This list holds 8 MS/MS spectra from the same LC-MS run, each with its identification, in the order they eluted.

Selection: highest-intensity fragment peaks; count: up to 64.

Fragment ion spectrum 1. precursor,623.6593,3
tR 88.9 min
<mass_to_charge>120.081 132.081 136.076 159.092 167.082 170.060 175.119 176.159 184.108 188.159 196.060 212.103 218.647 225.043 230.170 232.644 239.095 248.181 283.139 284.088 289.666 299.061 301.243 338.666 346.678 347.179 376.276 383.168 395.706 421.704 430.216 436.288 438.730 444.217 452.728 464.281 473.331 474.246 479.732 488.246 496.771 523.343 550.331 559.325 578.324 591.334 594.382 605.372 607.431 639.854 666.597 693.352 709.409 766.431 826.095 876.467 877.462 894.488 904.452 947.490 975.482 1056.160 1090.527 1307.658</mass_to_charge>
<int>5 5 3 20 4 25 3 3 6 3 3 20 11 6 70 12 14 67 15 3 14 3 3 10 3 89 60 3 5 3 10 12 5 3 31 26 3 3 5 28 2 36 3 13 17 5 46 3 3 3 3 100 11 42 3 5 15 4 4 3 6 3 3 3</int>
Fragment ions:
376.276,y1 +K[TMT6plex]
523.343,y2 +F
594.382,y3 +A
709.409,y4 +D
766.431,y5 +G
894.488,y6 +Q
464.281,b2 +[TMT6plex]-PH
232.644,b2^2
578.324,b3 +N
289.666,b3^2
693.352,b4 +D
347.179,b4^2
395.706,b5^2 +P
904.452,b6 +N
452.728,b6^2
975.482,b7 +A
488.246,b7^2
877.462,y6-NH3
338.666,b4-NH3^2
444.217,b6-NH3^2
479.732,b7-NH3^2
436.288,a2
550.331,a3
947.490,a7
184.108,internal PN-CO
212.103,internal PN
283.139,internal PNA
120.081,immonium F
230.170,tag ion
Match: [TMT6plex]-PHNDPNAQGDAFK[TMT6plex]
How sure: 0.99
Error: -1.2 ppm; Matched intensity: 73%; Backbone bonds with an ion: 11 of 12; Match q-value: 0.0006; Species: Homo sapiens

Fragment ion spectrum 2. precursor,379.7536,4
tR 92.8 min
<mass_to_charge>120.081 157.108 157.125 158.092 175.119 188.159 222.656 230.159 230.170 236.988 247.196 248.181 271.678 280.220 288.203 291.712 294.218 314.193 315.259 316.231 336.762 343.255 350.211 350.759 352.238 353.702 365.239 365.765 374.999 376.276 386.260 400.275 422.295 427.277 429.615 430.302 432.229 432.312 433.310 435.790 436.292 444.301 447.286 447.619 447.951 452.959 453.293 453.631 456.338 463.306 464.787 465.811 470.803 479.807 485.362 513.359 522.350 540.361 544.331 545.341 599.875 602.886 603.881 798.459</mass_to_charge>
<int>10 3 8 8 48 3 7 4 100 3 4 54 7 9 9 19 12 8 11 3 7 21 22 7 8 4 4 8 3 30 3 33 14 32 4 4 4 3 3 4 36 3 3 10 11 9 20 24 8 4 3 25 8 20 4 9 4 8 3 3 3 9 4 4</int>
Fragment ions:
175.119,y1 +R
444.301,y3 +LR
222.656,y3^2
464.787,y8^2
294.218,b1^2 +[TMT6plex]-K[TMT6plex]
350.759,b2^2 +L
436.292,b4^2 +GN
479.807,b5^2 +S
157.108,y1-H2O
158.092,y1-NH3
314.193,y2-NH3
427.277,y3-NH3
540.361,y4-NH3
798.459,y7-NH3
470.803,b5-H2O^2
374.999,precursor-H2O^4
230.170,tag ion
Match: [TMT6plex]-K[TMT6plex]LGNSLLRR as its M+1 isotope
How sure: 0.99
Matched intensity: 40%; Backbone bonds with an ion: 6 of 8; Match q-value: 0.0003; Species: Homo sapiens

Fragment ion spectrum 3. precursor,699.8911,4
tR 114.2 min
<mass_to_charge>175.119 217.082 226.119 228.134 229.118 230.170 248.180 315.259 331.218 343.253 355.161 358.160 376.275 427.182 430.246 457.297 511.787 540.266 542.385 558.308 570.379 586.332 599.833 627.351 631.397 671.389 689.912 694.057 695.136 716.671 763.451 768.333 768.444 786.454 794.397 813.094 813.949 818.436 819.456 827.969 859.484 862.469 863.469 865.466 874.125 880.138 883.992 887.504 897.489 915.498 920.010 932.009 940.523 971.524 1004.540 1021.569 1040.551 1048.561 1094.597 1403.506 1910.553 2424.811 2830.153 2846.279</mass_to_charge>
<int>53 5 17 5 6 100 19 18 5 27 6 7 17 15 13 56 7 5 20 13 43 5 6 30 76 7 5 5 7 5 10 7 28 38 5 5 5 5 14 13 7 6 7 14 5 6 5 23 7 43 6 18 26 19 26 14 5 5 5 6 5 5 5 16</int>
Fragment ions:
175.119,y1 +R
331.218,y2 +R
1021.569,y9
689.912,y10^2 +K[TMT6plex]
763.451,y11^2 +F
827.969,y12^2 +E
940.523,y14^2 +PQ
627.351,y14^3
1048.561,y16^2 +SE
343.253,b1 +[TMT6plex]-I
457.297,b2 +N
570.379,b3 +L
786.454,b5 +ES
915.498,b6 +E
794.397,y7-NH3
1004.540,y9-NH3
819.456,y12-NH3^2
932.009,y14-NH3^2
768.444,b5-H2O
897.489,b6-H2O
315.259,a1
542.385,a3
887.504,a6
695.136,precursor-NH3^4
217.082,internal ES
226.119,internal PQ
228.134,internal NL
355.161,internal EPQ
859.484,internal PQEFK[TMT6plex]
230.170,tag ion
Match: [TMT6plex]-INLESEPQEFK[TMT6plex]PIGTAHNRR as its M+2 isotope
How sure: 0.99
Matched intensity: 66%; Backbone bonds with an ion: 12 of 19; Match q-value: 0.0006

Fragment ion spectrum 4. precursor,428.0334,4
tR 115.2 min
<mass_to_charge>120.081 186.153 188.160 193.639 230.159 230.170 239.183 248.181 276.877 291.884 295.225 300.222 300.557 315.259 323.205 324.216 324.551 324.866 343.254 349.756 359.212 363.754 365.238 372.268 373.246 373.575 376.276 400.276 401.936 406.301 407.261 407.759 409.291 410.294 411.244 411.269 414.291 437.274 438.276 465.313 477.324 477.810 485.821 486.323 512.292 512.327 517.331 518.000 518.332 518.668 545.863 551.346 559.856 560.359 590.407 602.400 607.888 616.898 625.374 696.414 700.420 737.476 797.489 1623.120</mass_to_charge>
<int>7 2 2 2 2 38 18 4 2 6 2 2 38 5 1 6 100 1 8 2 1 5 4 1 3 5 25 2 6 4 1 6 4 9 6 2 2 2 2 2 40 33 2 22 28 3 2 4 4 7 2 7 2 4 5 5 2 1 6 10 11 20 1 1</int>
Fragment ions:
376.276,y1 +K[TMT6plex]
477.324,y2 +T
590.407,y3 +L
737.476,y4 +F
193.639,b1^2 +[TMT6plex]-R
372.268,b2^2 +K[TMT6plex]
486.323,b4^2 +ID
324.551,b4^3
559.856,b5^2 +F
373.575,b5^3
411.269,b6^3 +L
230.159,y2-H2O^2
363.754,b2-NH3^2
477.810,b4-NH3^2
551.346,b5-NH3^2
607.888,b6-NH3^2
120.081,immonium F
230.170,tag ion
560.359,b5^2+i
Match: [TMT6plex]-RK[TMT6plex]IDFLTK[TMT6plex] as its M+1 isotope
How sure: 0.99
Matched intensity: 57%; Backbone bonds with an ion: 6 of 7; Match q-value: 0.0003; Species: Homo sapiens

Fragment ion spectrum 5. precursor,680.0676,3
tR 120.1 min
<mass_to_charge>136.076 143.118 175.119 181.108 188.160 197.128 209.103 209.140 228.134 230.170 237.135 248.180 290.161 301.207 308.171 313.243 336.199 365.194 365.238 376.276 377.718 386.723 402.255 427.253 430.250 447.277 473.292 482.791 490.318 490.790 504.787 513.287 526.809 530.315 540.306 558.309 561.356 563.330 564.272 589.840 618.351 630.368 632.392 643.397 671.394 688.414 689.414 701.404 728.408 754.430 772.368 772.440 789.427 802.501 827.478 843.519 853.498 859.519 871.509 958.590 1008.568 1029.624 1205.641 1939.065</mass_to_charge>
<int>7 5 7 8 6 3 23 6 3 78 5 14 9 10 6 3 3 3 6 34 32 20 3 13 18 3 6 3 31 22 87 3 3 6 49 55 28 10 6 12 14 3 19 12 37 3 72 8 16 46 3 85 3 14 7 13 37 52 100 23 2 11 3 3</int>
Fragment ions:
376.276,y1 +K[TMT6plex]
490.318,y2 +N
561.356,y3 +A
632.392,y4 +A
689.414,y5 +G
802.501,y6 +I
859.519,y7 +G
958.590,y8 +V
1029.624,y9 +A
301.207,b1 +[TMT6plex]-A
430.250,b2 +E
558.309,b3 +Q
671.394,b4 +I
772.440,b5 +T
871.509,b6 +V
1008.568,b7 +H
504.787,b7^2
540.306,b8^2 +A
589.840,b9^2 +V
618.351,b10^2 +G
473.292,y2-NH3
754.430,b5-H2O
853.498,b6-H2O
402.255,a2
530.315,a3
643.397,a4
843.519,a6
181.108,internal HA-CO
209.103,internal HA
209.140,internal VH-CO
228.134,internal AVG
237.135,internal VH
308.171,internal VHA
365.194,internal HAVG
230.170,tag ion
Match: [TMT6plex]-AEQITVHAVGIGAANK[TMT6plex] as its M+1 isotope
How sure: 0.99
Matched intensity: 82%; Backbone bonds with an ion: 15 of 15; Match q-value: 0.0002; Species: Homo sapiens

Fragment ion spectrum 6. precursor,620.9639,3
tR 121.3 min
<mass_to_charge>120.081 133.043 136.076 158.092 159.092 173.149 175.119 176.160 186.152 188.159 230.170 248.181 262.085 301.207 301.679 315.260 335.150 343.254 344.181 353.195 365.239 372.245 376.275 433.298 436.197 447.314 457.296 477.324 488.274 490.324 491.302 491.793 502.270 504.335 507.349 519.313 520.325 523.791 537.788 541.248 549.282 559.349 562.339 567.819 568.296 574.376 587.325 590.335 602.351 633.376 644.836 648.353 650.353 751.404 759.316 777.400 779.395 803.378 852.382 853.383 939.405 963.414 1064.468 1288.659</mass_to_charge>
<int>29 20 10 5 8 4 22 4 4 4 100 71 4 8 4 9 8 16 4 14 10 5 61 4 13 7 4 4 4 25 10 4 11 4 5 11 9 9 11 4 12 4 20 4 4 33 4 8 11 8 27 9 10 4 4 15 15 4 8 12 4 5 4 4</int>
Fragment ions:
175.119,y1 +R
335.150,y2 +C[Carbamidomethyl]
436.197,y3 +T
549.282,y4 +L
353.195,y5^2 +R
541.248,y8^2 +TC[Carbamidomethyl]D
759.316,y11^2 +FC[Carbamidomethyl]E
343.254,b1 +[TMT6plex]-L
490.324,b2 +F
650.353,b3 +C[Carbamidomethyl]
779.395,b4 +E
158.092,y1-NH3
803.378,y6-NH3
963.414,y7-NH3
1064.468,y8-NH3
315.260,a1
751.404,a4
120.081,immonium F
133.043,immonium C(cam)
230.170,tag ion
Match: [TMT6plex]-LFC[Carbamidomethyl]ETC[Carbamidomethyl]DRLTC[Carbamidomethyl]R as its M+1 isotope
How sure: 0.99
Matched intensity: 41%; Backbone bonds with an ion: 9 of 11; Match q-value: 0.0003; Species: Homo sapiens

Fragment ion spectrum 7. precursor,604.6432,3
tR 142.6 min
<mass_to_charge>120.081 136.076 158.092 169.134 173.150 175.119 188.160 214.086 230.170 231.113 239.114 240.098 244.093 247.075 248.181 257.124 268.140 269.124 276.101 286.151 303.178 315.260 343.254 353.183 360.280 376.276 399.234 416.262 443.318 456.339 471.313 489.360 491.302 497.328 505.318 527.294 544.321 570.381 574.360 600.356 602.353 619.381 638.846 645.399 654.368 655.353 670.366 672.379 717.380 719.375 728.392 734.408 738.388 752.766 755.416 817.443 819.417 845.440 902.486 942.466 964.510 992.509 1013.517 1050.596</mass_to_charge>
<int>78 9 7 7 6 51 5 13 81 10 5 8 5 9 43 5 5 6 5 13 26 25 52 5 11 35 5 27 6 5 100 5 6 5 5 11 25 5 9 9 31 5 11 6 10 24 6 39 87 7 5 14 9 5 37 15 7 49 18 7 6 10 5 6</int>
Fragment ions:
175.119,y1 +R
303.178,y2 +Q
416.262,y3 +L
544.321,y4 +Q
672.379,y5 +Q
819.417,y6 +M[Oxidation]
343.254,b1 +[TMT6plex]-I
471.313,b2 +Q
602.353,b3 +M
717.380,b4 +D
845.440,b5 +Q
992.509,b6 +F
158.092,y1-NH3
286.151,y2-NH3
399.234,y3-NH3
527.294,y4-NH3
655.353,y5-NH3
755.416,y6-CH4SO
902.486,y7-CH4SO
315.260,a1
443.318,a2
574.360,a3
817.443,a5
964.510,a6
244.093,internal DQ
247.075,internal MD
257.124,internal QQ
276.101,internal M[Oxidation]Q
120.081,immonium F
230.170,tag ion
Match: [TMT6plex]-IQMDQFM[Oxidation]QQLQR as its M+1 isotope
How sure: 0.99
Matched intensity: 74%; Backbone bonds with an ion: 11 of 11; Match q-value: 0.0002; Species: Homo sapiens

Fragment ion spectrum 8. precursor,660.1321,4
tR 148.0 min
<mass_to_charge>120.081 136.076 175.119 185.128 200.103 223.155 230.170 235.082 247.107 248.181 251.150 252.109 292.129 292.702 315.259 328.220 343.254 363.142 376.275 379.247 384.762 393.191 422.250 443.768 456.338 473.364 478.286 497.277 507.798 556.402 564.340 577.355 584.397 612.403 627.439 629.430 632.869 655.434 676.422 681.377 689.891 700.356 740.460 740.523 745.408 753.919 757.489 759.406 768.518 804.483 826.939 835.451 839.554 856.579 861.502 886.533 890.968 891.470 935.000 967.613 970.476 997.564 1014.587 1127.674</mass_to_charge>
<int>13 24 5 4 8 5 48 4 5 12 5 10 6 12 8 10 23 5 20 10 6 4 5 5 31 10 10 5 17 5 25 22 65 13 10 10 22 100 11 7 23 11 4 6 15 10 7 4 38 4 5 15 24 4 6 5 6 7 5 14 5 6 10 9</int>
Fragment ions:
376.275,y1 +K[TMT6plex]
629.430,y3 +PR
757.489,y4 +Q
379.247,y4^2
886.533,y5 +E
443.768,y5^2
1014.587,y6 +Q
507.798,y6^2
1127.674,y7 +L
564.340,y7^2
632.869,y8^2 +H
422.250,y8^3
689.891,y9^2 +N
753.919,y10^2 +Q
835.451,y11^2 +Y
935.000,y13^2 +AQ
343.254,b1 +[TMT6plex]-L
456.338,b2 +L
584.397,b3 +Q
655.434,b4 +A
768.518,b5 +L
839.554,b6 +A
967.613,b7 +Q
612.403,y3-NH3
740.460,y4-NH3
997.564,y6-NH3
681.377,y9-NH3^2
745.408,y10-NH3^2
826.939,y11-NH3^2
890.968,y12-NH3^2
315.259,a1
556.402,a3
627.439,a4
740.523,a5
185.128,internal AL
200.103,internal QA
223.155,internal HL-CO
251.150,internal HL
252.109,internal NH
292.129,internal QY
136.076,immonium Y
230.170,tag ion
891.470,y12-NH3^2+i
Match: [TMT6plex]-LLQALAQYQNHLQEQPRK[TMT6plex] as its M+1 isotope
How sure: 0.99
Matched intensity: 80%; Backbone bonds with an ion: 16 of 17; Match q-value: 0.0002; Species: Homo sapiens

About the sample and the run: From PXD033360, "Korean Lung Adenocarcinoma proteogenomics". This sample is of Homo sapiens origin. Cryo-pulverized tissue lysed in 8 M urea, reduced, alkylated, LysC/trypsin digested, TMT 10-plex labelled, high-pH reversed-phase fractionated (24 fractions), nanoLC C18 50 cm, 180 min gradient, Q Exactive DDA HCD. Sample details: material: lung tissue; clinical group: never-smoker lung adenocarcinoma without EGFR or ALK alteration; extract: tryptic peptides, high-pH reversed-phase fraction, global proteome; fraction: 4. Proteins were cut into peptides with trypsin. Run on Q Exactive, fragmented with HCD.